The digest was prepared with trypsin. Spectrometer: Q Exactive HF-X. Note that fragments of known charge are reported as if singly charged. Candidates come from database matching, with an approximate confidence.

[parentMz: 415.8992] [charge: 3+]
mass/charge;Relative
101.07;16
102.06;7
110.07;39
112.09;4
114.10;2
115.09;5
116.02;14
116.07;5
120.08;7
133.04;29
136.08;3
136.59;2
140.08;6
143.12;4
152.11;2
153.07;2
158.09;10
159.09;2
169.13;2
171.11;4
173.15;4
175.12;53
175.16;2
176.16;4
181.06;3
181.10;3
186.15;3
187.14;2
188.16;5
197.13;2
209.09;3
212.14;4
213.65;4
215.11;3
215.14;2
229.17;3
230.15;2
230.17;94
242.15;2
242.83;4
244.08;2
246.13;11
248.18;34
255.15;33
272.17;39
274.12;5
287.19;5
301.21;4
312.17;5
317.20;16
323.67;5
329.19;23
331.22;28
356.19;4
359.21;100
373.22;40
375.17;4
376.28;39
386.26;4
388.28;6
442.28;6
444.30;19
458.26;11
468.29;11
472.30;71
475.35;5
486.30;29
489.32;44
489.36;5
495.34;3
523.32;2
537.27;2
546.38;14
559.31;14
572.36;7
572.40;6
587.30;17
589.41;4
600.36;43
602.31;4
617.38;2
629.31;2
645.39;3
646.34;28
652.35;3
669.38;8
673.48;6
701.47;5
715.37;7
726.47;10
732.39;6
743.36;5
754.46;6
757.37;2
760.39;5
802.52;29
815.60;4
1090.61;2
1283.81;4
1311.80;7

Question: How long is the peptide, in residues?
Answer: Its length is 8 residues.

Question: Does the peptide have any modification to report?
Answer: Yes, the peptide carries a TMT 6/10/11-plex tag on the N-terminus and carbamidomethylation on C4.

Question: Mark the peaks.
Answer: 175.12 -> y1+; 272.17 -> y2+; 136.59 -> y2++; 373.22 -> y3+; 486.30 -> y4+; 646.34 -> y5+; 323.67 -> y5++; 359.21 -> b1+; 472.30 -> b2+; 600.36 -> b3+; 760.39 -> b4+; 158.09 -> y1-NH3+; 255.15 -> y2-NH3+; 356.19 -> y3-NH3+; 468.29 -> y4-H2O+; 629.31 -> y5-NH3+; 757.37 -> y6-NH3+; 743.36 -> b4-NH3+; 331.22 -> a1+; 444.30 -> a2+; 572.36 -> a3+; 732.39 -> a4+; 187.14 -> internal LT-CO; 197.13 -> internal LT-H2O; 215.14 -> internal LT; 242.15 -> internal LQ; 246.13 -> internal C(cam)L-CO; 274.12 -> internal C(cam)L; 375.17 -> internal C(cam)LT; 101.07 -> imm. Q; 102.06 -> imm. E; 112.09 -> imm. R-NH3; 133.04 -> imm. C(cam); 230.17 -> intact tag

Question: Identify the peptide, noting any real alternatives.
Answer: (tmt)-ELQC(cam)LTPR
Estimated confidence: firm, 99%
Runners-up: nothing close

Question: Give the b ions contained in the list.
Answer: b1, b2, b3 and b4.

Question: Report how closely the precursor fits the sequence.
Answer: Computed m/z 415.8989, giving +0.6 ppm error.

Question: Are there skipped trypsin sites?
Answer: It has none.

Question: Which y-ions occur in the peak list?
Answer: y1, y2, y3, y4 and y5.